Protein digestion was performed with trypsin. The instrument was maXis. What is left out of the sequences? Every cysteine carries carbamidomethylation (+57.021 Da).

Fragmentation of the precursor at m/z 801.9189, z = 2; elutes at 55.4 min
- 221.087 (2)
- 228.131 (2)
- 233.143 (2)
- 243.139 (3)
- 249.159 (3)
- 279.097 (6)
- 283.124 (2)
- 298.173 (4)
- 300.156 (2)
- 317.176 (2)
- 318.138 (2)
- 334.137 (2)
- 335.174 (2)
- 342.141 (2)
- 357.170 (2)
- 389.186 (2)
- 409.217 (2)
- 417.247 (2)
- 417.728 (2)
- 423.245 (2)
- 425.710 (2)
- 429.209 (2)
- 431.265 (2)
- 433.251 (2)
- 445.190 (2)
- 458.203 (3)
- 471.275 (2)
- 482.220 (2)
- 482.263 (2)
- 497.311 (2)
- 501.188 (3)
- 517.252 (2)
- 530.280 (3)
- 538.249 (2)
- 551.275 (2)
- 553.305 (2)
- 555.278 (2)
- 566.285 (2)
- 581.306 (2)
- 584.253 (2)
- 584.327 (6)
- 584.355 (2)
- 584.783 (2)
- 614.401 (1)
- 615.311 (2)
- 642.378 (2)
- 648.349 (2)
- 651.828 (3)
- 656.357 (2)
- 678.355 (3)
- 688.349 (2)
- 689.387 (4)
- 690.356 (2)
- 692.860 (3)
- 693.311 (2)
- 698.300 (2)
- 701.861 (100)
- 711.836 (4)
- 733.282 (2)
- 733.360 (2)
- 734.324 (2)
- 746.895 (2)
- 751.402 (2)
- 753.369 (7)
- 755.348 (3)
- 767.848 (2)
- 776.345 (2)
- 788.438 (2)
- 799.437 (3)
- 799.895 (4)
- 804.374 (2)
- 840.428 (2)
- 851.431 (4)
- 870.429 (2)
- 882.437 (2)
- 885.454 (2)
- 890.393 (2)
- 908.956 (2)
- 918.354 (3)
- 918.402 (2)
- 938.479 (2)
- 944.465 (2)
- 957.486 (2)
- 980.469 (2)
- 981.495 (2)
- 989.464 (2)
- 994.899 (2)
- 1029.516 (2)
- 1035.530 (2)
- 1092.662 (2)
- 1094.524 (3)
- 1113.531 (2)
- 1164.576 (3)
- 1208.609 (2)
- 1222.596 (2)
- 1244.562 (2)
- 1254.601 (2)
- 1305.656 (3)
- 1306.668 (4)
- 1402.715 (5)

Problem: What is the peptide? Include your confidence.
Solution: SLPPLNEVGLTCFR [confident]

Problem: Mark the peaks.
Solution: y3 +CFR at 482.22, y6 +GLT at 753.37, y8 +EV at 981.50, y10 +LN at 1208.61, y11 +P at 1305.66, y12 +P at 1402.72, y12^2 at 701.86, b3 +SLP at 298.17, b7 at 751.40, y12-H2O^2 at 692.86

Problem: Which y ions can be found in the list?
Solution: y3, y6, y8, y10, y11 and y12.

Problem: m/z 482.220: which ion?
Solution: That's y3 at m/z 482.220, in other words the last 3 residues (CFR), charge 1+.

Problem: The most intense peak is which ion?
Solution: m/z 701.861 is assigned as y12^2, that is, the last 12 residues (PPLNEVGLTCFR), charge 2+.

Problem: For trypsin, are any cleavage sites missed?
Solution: The peptide contains none.